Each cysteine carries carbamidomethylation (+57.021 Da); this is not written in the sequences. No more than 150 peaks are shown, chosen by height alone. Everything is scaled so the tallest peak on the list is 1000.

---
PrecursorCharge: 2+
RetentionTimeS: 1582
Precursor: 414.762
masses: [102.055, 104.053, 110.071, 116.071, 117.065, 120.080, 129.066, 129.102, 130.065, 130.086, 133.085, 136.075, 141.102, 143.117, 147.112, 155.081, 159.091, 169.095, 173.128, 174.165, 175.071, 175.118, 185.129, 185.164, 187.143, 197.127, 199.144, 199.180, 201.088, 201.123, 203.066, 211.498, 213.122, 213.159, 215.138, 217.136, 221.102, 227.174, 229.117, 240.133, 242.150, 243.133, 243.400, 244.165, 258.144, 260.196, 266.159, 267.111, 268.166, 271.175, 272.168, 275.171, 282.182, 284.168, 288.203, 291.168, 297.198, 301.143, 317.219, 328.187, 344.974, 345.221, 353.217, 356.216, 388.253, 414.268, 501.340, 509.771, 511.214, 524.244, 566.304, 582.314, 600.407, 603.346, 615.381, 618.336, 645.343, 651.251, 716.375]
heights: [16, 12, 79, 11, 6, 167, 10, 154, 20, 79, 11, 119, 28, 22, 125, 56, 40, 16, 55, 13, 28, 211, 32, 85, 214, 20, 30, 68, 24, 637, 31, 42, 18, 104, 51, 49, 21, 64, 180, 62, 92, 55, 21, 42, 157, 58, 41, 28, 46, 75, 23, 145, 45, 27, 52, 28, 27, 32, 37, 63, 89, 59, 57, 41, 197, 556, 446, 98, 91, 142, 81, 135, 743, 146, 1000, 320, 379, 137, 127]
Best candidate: DLVLLQK
Probability: 99%
Backbone bonds with an ion: 5 of 6
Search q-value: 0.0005
Measured neutral mass: 827.509 Da
Identified fragments:
y1-H2O	129.102
y1-NH3	130.086
y1	147.112
a2	201.123
b2	229.117
y2-NH3	258.144
y2	275.171
b3	328.187
y3	388.253
y4	501.340
y5	600.407

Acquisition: Organism: Polytomella sp. SAG 198.80. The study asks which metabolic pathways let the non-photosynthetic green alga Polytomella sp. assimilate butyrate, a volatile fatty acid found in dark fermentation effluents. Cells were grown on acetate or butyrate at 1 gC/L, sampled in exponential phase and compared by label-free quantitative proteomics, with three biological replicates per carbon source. Recorded for this sample: strain: SAG 198.80; material: cells; medium: HBP medium with butyrate (1 gC/L); time: exponential growth phase. Digestion of the proteins employed trypsin. The instrument in this experiment was Q Exactive HF.